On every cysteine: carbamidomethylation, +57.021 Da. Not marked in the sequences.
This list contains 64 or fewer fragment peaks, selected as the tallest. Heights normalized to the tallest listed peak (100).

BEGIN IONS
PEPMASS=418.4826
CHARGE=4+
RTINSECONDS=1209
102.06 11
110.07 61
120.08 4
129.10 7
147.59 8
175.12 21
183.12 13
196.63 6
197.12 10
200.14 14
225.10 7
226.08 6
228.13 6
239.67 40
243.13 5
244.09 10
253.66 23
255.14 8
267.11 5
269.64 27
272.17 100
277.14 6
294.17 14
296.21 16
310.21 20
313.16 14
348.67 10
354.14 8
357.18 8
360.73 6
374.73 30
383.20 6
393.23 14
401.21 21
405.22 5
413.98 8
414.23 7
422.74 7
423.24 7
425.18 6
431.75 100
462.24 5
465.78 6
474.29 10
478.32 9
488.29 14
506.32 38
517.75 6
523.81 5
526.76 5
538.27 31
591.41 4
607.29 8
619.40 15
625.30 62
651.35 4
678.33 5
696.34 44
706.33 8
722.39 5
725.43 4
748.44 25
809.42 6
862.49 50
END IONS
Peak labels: 102.06 [imm. E]; 110.07 [imm. H]; 147.59 [b2++]; 175.12 [y1]; 197.12 [b3++]; 200.14 [NI-CO internal]; 225.10 [SH internal]; 226.08 [EN-H2O internal]; 228.13 [NI internal]; 243.13 [LE internal]; 244.09 [EN internal]; 253.66 [b4++]; 255.14 [y2-NH3]; 267.11 [HE internal]; 269.64 [y4++]; 272.17 [y2]; 277.14 [b2-NH3]; 294.17 [b2]; 310.21 [b5++]; 313.16 [y5++]; 348.67 [y6++]; 354.14 [SHE internal]; 357.18 [LEN internal]; 374.73 [b6++]; 383.20 [y3-H2O]; 393.23 [b3]; 401.21 [y3]; 405.22 [y7++]; 413.98 [p-H2O++++]; 414.23 [p-NH3++++]; 422.74 [b7-H2O++]; 423.24 [b7-NH3++]; 425.18 [ASHE internal]; 431.75 [b7++]; 462.24 [y8++]; 478.32 [a4]; 488.29 [b8++]; 506.32 [b4]; 517.75 [y9-H2O++]; 523.81 [b9++]; 526.76 [y9++]; 538.27 [y4]; 591.41 [a5]; 607.29 [y5-H2O]; 619.40 [b5]; 625.30 [y5]; 678.33 [y6-H2O]; 696.34 [y6]; 748.44 [b6]; 809.42 [y7]; 862.49 [b7]
Proposed peptides:
* HRVILENIASHEPR [very high]
Modified residues: none; Formula: C72H119N25O21; Calculated mass: 1669.9012 Da; Mass error: +0.0 ppm; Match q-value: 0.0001; Protein match: Spectrin alpha chain, erythrocytic 1 (SPTA1, P02549); Residues: 835-848; Species: Homo sapiens; Precursor neutral mass: 1669.901 Da

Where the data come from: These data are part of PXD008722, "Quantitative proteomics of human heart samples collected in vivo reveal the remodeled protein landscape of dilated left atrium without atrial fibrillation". organism=Homo sapiens. Conditions of this sample: material: right atrium biopsy; clinical group: mitral valve regurgitation; fraction: 5. Digestion protease: trypsin. The peptide ions were fragmented by HCD; the mass spectrometer was Q Exactive.